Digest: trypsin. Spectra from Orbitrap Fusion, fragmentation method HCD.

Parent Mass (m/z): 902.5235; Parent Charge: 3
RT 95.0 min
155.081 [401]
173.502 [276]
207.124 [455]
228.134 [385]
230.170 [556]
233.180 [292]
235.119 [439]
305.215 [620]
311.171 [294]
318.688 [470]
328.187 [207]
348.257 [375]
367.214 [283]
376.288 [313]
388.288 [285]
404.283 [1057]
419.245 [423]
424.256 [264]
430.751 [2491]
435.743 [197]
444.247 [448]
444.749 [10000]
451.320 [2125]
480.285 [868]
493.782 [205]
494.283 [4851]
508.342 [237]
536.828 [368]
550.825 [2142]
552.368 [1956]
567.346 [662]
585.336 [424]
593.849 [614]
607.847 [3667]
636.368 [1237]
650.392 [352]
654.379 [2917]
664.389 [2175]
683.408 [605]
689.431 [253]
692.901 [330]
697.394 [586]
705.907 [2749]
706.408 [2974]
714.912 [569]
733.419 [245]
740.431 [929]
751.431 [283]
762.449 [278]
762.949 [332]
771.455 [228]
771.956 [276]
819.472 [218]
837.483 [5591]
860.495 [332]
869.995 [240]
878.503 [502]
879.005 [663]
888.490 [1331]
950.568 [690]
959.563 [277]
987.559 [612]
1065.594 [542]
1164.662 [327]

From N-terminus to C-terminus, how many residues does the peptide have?
The peptide has 19 residues.

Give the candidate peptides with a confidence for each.
(tmtpro)-VYSPHVLNLTLVDLPGMTK(tmtpro)
Confidence: very high, 99%

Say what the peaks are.
444.749	b5^2
837.483	y5
494.283	b6^2
607.847	b8^2
706.408	b10-H2O^2+i
654.379	b3
705.907	b10-H2O^2
664.389	b9^2
550.825	b7^2
451.320	y1
552.368	y2
888.490	b5
636.368	b3-H2O
404.283	b1
740.431	y4
950.568	y6
879.005	b13^2+i
567.346	b2
305.215	cleaved tag
987.559	b6
683.408	y3
714.912	b10^2
1065.594	y7
878.503	b13^2
207.124	int(PH-CO)
235.119	int(PH)
419.245	y5^2
155.081	int(PG)
228.134	int(LN)
762.949	b11-NH3^2
860.495	a5
1164.662	y8
376.288	a1
751.431	b4
762.449	b11-H2O^2
959.563	a6
771.956	b11^2+i
733.419	b4-H2O
869.995	b13-NH3^2
771.455	b11^2
819.472	y5-H2O
328.187	int(LVD)
435.743	b5-H2O^2

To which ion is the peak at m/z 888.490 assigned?
m/z 888.490 represents b5, namely the first 5 residues (VYSPH), charge 1+.

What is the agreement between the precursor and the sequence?
The calculated m/z equals 902.5234; accordingly, the error equals +0.1 ppm.

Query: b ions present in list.
b1, b2, b3, b4, b5, b6, b7, b8, b9, b10, b11 and b13.